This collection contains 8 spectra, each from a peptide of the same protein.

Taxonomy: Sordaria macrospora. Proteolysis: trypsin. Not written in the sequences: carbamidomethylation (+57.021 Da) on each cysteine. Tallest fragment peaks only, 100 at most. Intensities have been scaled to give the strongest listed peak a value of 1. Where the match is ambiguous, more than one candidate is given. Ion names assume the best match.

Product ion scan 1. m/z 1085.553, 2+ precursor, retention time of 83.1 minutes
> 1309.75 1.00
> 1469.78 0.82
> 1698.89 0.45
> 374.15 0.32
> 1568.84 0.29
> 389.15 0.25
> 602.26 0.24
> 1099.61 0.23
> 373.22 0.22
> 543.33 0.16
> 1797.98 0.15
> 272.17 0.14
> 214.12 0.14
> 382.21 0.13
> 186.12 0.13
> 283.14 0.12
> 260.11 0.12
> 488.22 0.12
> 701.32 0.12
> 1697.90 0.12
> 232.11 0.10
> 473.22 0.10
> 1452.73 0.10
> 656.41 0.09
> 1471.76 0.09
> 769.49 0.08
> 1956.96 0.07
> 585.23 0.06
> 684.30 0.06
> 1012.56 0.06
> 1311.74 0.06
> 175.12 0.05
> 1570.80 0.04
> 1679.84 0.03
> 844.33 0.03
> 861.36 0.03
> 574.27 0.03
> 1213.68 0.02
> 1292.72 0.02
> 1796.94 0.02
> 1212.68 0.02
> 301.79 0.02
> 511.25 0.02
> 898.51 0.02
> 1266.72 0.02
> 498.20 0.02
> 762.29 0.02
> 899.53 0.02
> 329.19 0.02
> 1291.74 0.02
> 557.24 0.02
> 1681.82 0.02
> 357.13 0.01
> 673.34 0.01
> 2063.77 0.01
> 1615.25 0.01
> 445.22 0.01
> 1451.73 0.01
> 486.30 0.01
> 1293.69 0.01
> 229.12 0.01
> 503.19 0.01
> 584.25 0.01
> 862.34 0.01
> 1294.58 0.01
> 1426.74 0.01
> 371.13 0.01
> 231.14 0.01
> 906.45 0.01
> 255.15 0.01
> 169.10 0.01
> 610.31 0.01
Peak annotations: {"y1 +R": 175.12, "y2 +P": 272.17, "y3 +T": 373.22, "y4 +L": 486.30, "y5 +G": 543.33, "y6 +L": 656.41, "y7 +I": 769.49, "y9 +NE": 1012.56, "y10 +S": 1099.61, "y11 +I": 1212.68, "y12 +P": 1309.75, "y13 +C": 1469.78, "y14 +V": 1568.84, "y15 +E": 1697.90, "y16 +V": 1796.94, "y17 +C": 1956.96, "b2 +NV": 214.12, "b3 +C": 374.15, "b4 +V": 473.22, "b5 +E": 602.26, "b6 +V": 701.32, "b7 +C": 861.36, "y2-17": 255.15, "y12-18": 1291.74, "y12-17": 1292.72, "y13-17": 1452.73, "b3-17": 357.13, "b5-18": 584.25, "b5-17": 585.23, "b6-17": 684.30, "b7-17": 844.33, "a2": 186.12, "a4": 445.22, "a6": 673.34, "internal VE": 229.12, "internal VC-28": 232.11, "internal VC": 260.11, "internal CVE": 389.15, "internal VCVE": 488.22, "y11 iso1": 1213.68}
Putative IDs:
1) NVCVEVCPISNEILGLTPR	secure, 99%

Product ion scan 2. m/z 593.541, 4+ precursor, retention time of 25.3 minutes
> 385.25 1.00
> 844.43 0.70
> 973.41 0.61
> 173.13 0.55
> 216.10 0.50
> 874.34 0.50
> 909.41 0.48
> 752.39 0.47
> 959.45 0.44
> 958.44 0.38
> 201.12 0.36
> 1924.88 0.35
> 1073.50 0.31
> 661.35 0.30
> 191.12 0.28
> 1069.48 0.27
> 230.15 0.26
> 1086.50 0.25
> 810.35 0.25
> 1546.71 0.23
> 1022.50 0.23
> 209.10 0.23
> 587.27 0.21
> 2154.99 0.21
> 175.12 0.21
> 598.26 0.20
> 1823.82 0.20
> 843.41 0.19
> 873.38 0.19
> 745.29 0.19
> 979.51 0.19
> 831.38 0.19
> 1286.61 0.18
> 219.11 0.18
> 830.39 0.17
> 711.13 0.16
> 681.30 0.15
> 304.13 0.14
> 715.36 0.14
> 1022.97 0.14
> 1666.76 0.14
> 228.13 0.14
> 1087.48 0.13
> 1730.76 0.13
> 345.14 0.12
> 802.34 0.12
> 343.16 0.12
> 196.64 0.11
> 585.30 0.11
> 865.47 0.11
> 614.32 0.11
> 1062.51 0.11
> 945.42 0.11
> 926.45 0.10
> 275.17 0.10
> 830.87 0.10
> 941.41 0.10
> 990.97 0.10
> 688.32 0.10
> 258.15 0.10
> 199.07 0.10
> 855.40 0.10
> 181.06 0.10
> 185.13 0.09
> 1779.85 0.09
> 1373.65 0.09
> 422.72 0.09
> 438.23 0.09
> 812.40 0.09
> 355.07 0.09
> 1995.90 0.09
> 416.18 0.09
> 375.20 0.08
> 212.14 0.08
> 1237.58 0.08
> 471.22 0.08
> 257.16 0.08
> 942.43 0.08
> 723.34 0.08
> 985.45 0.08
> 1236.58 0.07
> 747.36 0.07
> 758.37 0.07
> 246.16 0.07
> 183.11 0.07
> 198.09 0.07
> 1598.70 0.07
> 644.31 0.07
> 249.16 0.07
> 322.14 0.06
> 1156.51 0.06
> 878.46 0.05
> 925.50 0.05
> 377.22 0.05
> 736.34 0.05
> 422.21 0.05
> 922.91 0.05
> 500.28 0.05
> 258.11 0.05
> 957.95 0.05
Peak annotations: {"y1 +R": 175.12, "y3 +PL": 385.25, "y4 +D": 500.28, "y5 +N": 614.32, "y6 +T": 715.36, "y7 +D": 830.39, "y8 +D": 945.42, "y9 +K": 1073.50, "y10 +Y": 1236.58, "y11 +H": 1373.65, "b2 +TK": 230.15, "b3 +F": 377.22, "y18-18^2": 1062.51, "b2-18": 212.14, "y10 iso1": 1237.58}
Putative IDs:
1) TKFATNYTAHYKDDTNDPLR	secure, 99%
Probable second peptide in the scan: LSQEALAHGNHQIVEM[+15.9949]CYQK (4+), giving b2 201.12, y2 275.17, y3 438.23, y4 598.26, y6 874.34, y7 973.41, y14 1730.76

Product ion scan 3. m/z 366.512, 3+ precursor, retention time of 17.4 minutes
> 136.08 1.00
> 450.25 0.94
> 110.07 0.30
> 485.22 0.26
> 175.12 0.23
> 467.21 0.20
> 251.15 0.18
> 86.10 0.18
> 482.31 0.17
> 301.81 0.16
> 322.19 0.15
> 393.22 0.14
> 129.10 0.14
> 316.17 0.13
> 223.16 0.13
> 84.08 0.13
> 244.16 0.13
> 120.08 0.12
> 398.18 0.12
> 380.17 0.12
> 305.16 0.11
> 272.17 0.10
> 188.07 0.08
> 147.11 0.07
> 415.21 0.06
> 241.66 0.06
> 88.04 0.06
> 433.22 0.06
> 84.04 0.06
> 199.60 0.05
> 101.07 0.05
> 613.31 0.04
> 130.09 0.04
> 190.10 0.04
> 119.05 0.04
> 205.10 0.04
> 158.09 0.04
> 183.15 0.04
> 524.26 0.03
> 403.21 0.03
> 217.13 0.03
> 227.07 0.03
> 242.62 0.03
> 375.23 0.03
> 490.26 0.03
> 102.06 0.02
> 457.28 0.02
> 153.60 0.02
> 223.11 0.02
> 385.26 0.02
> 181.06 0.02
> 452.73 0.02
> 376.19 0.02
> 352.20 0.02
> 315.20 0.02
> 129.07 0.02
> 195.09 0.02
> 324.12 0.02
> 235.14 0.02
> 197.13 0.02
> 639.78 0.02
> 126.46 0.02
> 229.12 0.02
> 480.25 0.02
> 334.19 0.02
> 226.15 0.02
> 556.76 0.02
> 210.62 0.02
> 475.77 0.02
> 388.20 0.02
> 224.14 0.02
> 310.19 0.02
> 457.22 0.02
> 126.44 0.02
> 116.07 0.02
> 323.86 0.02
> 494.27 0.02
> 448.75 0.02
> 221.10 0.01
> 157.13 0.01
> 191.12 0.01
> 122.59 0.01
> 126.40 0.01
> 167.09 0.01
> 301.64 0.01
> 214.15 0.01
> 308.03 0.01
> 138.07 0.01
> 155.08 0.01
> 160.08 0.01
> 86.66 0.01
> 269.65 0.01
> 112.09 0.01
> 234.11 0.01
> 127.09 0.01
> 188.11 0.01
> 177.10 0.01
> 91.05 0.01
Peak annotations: {"y1 +R": 175.12, "y2 +F": 322.19, "y3 +A": 393.22, "y4 +G": 450.25, "y5 +Y": 613.31, "b2 +HI": 251.15, "b3 +M[+15.9949]": 398.18, "b3^2": 199.60, "b4 +S": 485.22, "y1-17": 158.09, "y2-17": 305.16, "y4-17": 433.22, "b3-64": 334.19, "b3-18": 380.17, "b4-18": 467.21, "b4-18^2": 234.11, "a2": 223.16, "internal GA-28": 101.07, "internal GA": 129.07, "immonium L/I": 86.10, "immonium H": 110.07, "immonium R-17": 112.09, "immonium F": 120.08, "immonium Y": 136.08}
Putative IDs:
1) HIM[+15.9949]SYGAFR	secure, 99%
Probable second peptide in the scan: TLHAAIDTVR (3+), giving b3 352.20, y3 375.23, y4 490.26, b5 494.27

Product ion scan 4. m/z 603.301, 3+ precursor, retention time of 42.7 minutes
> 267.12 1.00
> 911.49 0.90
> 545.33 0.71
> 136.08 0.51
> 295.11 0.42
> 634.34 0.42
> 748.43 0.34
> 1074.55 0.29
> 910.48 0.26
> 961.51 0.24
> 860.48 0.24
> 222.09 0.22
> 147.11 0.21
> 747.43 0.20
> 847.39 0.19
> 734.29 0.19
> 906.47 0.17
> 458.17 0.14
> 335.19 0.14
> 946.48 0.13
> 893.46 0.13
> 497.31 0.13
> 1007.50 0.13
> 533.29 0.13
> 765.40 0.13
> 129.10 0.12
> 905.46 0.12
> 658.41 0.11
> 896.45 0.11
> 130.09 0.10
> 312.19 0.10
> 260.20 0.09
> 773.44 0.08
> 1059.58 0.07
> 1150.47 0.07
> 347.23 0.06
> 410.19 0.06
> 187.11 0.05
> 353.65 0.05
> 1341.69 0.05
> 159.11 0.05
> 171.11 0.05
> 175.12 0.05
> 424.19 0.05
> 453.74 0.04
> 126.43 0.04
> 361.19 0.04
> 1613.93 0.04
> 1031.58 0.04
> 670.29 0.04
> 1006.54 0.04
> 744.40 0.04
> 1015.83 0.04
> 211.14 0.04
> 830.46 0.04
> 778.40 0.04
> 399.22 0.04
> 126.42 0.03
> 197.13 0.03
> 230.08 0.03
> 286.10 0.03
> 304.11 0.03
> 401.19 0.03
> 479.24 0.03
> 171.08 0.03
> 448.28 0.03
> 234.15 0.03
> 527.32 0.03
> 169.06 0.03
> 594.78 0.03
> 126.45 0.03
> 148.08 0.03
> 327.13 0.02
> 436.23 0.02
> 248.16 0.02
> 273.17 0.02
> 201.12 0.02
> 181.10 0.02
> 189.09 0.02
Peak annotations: {"y1 +K": 147.11, "y2 +S": 234.15, "y3 +T": 335.19, "y4 +L": 448.28, "y5 +P": 545.33, "y5^2": 273.17, "y6 +I": 658.41, "y7 +D": 773.44, "y8 +S": 860.48, "y9 +T": 961.51, "b4": 424.19, "b6 +M[+15.9949]Y": 734.29, "b10": 1150.47, "y1-18": 129.10, "y1-17": 130.09, "y5-18": 527.32, "b2-17": 169.06, "internal TSD": 304.11, "internal PLT": 312.19, "internal PLTS": 399.22, "immonium Y": 136.08}
Putative IDs:
1) GQTHM[+15.9949]YITSDIPLTSK	secure, 99%

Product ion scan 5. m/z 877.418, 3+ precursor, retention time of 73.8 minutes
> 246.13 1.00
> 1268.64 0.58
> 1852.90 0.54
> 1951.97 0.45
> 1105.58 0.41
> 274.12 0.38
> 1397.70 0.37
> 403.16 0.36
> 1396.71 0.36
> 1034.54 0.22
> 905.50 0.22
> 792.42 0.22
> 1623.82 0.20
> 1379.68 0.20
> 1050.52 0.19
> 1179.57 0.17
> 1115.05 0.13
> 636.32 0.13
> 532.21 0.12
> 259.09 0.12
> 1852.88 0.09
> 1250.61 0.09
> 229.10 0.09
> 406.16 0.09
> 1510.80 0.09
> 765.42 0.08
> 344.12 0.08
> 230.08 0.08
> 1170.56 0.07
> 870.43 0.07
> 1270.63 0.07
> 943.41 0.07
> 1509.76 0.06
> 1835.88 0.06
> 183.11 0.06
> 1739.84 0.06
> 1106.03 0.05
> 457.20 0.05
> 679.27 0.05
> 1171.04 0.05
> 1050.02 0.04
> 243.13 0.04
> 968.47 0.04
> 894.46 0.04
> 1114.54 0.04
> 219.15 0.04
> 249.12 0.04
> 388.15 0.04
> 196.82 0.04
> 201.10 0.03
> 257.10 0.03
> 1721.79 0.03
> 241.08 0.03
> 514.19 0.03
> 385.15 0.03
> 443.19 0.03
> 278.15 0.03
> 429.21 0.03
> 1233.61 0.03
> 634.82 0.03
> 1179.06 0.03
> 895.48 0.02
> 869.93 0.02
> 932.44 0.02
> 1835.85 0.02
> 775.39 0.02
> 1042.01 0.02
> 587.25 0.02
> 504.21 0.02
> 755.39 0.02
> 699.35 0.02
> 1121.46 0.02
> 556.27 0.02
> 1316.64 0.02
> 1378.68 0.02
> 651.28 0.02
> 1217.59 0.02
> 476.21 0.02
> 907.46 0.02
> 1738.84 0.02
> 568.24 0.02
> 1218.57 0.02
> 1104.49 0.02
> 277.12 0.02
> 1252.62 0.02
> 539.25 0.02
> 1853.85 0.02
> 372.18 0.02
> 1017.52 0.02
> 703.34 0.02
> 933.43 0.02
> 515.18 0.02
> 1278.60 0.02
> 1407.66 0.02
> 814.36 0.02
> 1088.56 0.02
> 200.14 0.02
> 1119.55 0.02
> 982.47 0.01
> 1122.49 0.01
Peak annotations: {"y2 +MK": 278.15, "y5 +PNF": 636.32, "y6 +R": 792.42, "y7 +I": 905.50, "y8 +E": 1034.54, "y9 +A": 1105.58, "y10 +Y": 1268.64, "y10^2": 634.82, "y11 +Q": 1396.71, "y12^2 +I": 755.39, "y13 +N": 1623.82, "y14 +D": 1738.84, "y14^2": 869.93, "y15 +N": 1852.90, "y16 +V": 1951.97, "y17^2 +F": 1050.02, "y18^2 +E": 1114.54, "y19^2 +E": 1179.06, "b2 +CL": 274.12, "b3 +E": 403.16, "b4 +E": 532.21, "b5 +F": 679.27, "b9": 1121.46, "y6-17": 775.39, "y8-17": 1017.52, "y9-17": 1088.56, "y11-18": 1378.68, "y11-17": 1379.68, "y15-17": 1835.88, "y18-17^2": 1106.03, "y19-17^2": 1170.56, "b3-18": 385.15, "b4-18": 514.19, "a2": 246.13, "a4": 504.21, "a5": 651.28, "internal ND": 230.08, "internal EE-18": 241.08, "internal LE": 243.13, "internal EF-28": 249.12, "internal EE": 259.09, "internal EF": 277.12, "internal NDN": 344.12, "internal LEE": 372.18, "internal EEF-18": 388.15, "internal EEF": 406.16, "internal VNDN": 443.19, "internal NDNI": 457.20, "internal FVND": 476.21, "y11 iso1": 1397.70}
Putative IDs:
1) CLEEFVNDNIQYAEIRPNFMK	secure, 99%

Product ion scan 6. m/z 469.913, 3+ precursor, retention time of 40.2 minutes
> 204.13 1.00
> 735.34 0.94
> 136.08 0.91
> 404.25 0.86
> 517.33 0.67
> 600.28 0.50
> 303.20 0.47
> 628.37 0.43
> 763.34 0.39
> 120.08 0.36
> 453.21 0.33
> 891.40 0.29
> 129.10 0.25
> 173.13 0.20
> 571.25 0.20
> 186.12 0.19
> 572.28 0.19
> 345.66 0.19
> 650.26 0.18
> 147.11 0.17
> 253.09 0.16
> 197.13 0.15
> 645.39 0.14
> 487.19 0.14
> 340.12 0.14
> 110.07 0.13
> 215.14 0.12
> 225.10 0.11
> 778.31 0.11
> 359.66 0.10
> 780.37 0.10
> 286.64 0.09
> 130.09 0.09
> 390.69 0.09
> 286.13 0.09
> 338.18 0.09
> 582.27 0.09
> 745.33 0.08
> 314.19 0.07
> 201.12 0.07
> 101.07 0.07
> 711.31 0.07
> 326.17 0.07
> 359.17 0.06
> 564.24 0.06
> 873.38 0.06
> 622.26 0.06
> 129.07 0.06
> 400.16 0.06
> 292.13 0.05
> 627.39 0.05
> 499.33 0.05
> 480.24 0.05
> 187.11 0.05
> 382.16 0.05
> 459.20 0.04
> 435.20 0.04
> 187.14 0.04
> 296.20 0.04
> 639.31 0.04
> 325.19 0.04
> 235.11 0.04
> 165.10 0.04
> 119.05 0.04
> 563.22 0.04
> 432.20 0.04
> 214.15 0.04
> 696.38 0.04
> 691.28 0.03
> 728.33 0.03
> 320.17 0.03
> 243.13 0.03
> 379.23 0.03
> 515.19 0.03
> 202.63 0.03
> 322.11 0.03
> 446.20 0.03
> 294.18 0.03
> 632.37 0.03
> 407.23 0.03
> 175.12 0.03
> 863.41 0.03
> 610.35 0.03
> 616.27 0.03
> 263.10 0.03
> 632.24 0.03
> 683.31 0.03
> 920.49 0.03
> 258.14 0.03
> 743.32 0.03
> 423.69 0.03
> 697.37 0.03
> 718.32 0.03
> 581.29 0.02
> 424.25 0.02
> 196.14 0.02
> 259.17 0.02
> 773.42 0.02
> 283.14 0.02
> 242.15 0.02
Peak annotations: {"y1 +K": 147.11, "y2 +G": 204.13, "y3 +V": 303.20, "y4 +T": 404.25, "y4^2": 202.63, "y5 +I": 517.33, "y5^2": 259.17, "y6 +Q": 645.39, "b2 +LS": 201.12, "b3 +H": 338.18, "b4 +D": 453.21, "b5 +F": 600.28, "b6 +Y": 763.34, "b7 +Q": 891.40, "b7^2": 446.20, "y1-18": 129.10, "y1-17": 130.09, "y2-18": 186.12, "y2-17": 187.11, "y5-18": 499.33, "y6-18": 627.39, "y6-17": 628.37, "y6-18^2": 314.19, "y11-17^2": 639.31, "b3-18": 320.17, "b4-18": 435.20, "b5-18": 582.27, "b6-18": 745.33, "b7-18": 873.38, "a2": 173.13, "a5": 572.28, "a6": 735.34, "internal IT-28": 187.14, "internal IT-18": 197.13, "internal QI-28": 214.15, "internal IT": 215.14, "internal SH": 225.10, "internal DF-28": 235.11, "internal QI": 242.15, "internal HD": 253.09, "internal TVG": 258.14, "internal DF": 263.10, "internal YQ": 292.13, "internal SHD-18": 322.11, "internal SHD": 340.12, "internal HDF": 400.16, "internal SHDF": 487.19, "internal HDFY": 563.22, "immonium H": 110.07, "immonium F": 120.08, "immonium Y": 136.08}
Putative IDs:
1) LSHDFYQITVGK	secure, 99%

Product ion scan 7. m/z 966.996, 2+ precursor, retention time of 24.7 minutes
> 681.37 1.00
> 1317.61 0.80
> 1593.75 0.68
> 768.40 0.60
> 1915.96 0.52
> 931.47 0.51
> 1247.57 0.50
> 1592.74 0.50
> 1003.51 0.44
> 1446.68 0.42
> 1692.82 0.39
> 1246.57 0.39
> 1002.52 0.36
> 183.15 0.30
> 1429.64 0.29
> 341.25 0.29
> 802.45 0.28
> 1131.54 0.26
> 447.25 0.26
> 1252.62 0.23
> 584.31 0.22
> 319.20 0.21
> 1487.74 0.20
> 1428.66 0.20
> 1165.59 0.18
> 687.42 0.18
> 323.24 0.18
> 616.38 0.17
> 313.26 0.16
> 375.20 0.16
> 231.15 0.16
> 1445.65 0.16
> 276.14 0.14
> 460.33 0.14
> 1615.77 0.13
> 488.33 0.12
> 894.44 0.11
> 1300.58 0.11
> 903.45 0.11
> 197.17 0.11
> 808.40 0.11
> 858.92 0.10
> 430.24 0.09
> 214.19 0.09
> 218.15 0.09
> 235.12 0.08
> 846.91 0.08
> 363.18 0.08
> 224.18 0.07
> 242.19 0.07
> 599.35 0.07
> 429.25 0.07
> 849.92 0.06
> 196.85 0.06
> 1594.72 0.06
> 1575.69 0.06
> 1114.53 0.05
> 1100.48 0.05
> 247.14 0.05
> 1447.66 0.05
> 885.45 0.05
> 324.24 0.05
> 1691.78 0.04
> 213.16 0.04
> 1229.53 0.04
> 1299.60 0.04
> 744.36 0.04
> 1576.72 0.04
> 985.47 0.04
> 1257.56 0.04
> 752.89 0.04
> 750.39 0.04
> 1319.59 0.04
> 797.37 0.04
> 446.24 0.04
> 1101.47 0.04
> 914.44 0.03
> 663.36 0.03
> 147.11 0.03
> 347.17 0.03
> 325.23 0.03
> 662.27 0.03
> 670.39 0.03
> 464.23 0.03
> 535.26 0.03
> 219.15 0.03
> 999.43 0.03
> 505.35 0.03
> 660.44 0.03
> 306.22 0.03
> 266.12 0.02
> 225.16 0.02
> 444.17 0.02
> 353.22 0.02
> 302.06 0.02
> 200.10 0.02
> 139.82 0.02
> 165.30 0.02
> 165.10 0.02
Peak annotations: {"y1 +K": 147.11, "y2 +A": 218.15, "y3 +T": 319.20, "y4 +Q": 447.25, "y5 +H": 584.31, "y6 +P": 681.37, "y7 +S": 768.40, "y10 +EAY": 1131.54, "y11 +D": 1246.57, "y12 +A": 1317.61, "y13 +Q": 1445.65, "y14 +F": 1592.74, "y15 +V": 1691.78, "b2 +KI": 242.19, "b3 +V": 341.25, "b4 +F": 488.33, "b5 +Q": 616.38, "b6 +A": 687.42, "b7 +D": 802.45, "b9 +EA": 1002.52, "b10 +Y": 1165.59, "b11 +S": 1252.62, "y4-18": 429.25, "y4-17": 430.24, "y6-18": 663.36, "y7-18": 750.39, "y8-17": 914.44, "y9-17": 985.47, "y11-17": 1229.53, "y12-18": 1299.60, "y12-17": 1300.58, "y14-17": 1575.69, "y16-17^2": 894.44, "b2-18": 224.18, "b2-17": 225.16, "b3-18": 323.24, "b5-17": 599.35, "b6-17": 670.39, "b15-17^2": 849.92, "a2": 214.19, "a3": 313.26, "a4": 460.33, "internal QA": 200.10, "internal IV": 213.16, "internal VF-28": 219.15, "internal PH": 235.12, "internal VF": 247.14, "internal HQ": 266.12, "internal FQ": 276.14, "internal FQA": 347.17, "internal PHQ": 363.18, "internal VFQ": 375.20, "internal QADE": 444.17, "internal VFQA": 446.24, "internal PHQT": 464.23, "internal PHQTA": 535.26, "y11 iso1": 1247.57, "y14 iso1": 1593.75}
Putative IDs:
1) KIVFQADEAYSPHQTAK	secure, 99%

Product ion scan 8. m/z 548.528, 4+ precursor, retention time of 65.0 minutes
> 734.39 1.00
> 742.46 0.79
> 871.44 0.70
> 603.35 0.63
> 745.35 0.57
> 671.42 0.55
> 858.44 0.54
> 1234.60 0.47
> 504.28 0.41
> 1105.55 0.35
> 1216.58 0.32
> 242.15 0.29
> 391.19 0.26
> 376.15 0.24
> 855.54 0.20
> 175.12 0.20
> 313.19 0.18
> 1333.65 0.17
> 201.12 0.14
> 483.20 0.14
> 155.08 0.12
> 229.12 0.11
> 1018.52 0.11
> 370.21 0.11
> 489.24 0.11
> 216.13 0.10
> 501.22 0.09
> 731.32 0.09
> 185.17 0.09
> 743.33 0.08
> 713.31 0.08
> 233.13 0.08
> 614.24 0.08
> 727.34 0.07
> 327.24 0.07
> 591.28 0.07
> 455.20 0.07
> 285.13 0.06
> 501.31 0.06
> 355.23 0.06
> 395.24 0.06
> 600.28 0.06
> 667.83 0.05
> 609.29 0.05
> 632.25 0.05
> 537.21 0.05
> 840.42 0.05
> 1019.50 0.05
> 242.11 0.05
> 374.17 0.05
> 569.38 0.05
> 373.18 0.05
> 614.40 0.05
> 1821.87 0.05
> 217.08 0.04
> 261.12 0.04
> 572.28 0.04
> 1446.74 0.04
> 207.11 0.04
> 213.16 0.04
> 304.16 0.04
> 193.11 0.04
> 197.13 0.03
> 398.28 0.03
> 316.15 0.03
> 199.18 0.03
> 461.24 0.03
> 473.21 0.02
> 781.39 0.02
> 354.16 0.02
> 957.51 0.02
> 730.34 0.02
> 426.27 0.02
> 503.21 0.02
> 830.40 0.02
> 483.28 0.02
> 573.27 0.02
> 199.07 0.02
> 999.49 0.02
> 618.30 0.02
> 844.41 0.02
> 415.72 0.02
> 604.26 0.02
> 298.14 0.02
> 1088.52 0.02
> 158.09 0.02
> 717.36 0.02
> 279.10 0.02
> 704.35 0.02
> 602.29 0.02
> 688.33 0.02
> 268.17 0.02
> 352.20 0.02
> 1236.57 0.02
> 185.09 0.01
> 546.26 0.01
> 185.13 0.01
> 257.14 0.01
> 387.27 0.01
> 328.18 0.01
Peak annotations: {"y1 +R": 175.12, "y2 +E": 304.16, "y3 +S": 391.19, "y4 +I": 504.28, "y5 +V": 603.35, "y6 +M": 734.39, "y7 +H": 871.44, "y8 +F": 1018.52, "y9 +S": 1105.55, "y10 +E": 1234.60, "y11 +V": 1333.65, "y12 +L": 1446.74, "y13^2 +D": 781.39, "y15 +PY": 1821.87, "b2 +GP": 155.08, "b3 +S": 242.11, "b4 +K": 370.21, "b7 +PYD": 745.35, "b7^2": 373.18, "b8 +L": 858.44, "b9 +V": 957.51, "b15^2": 844.41, "y1-17": 158.09, "y3-17": 374.17, "y6-17": 717.36, "y9-17": 1088.52, "y10-18": 1216.58, "y10-17^2": 609.29, "b4-18": 352.20, "b7-18": 727.34, "b8-18": 840.42, "internal PS": 185.09, "internal LV-28": 185.17, "internal ES-18": 199.07, "internal IS": 201.12, "internal LV": 213.16, "internal SK": 216.13, "internal ES": 217.08, "internal DL": 229.12, "internal PY-28": 233.13, "internal FH-28": 257.14, "internal PY": 261.12, "internal YD": 279.10, "internal FH": 285.13, "internal VES-18": 298.14, "internal PSK": 313.19, "internal VES": 316.15, "internal PYD": 376.15, "internal PYDL": 489.24, "internal SFHM": 503.21, "internal PSKPYD": 688.33}
Putative IDs:
1) GPSKPYDLVESFHMVISER	secure, 99%

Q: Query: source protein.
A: Adenosine deaminase domain-containing protein (SMACR_07113, A0A8S8ZWW9).

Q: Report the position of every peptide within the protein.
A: GPSKPYDLVESFHMVISER (82-100), GQTHMYITSDIPLTSK (264-279), HIMSYGAFR (345-353), TKFATNYTAHYKDDTNDPLR (354-373), KIVFQADEAYSPHQTAK (388-404), CLEEFVNDNIQYAEIRPNFMK (434-454), NVCVEVCPISNEILGLTPR (618-636), LSHDFYQITVGK (666-677).

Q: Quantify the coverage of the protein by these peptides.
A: Sequence coverage: 133/760 residues, 18%.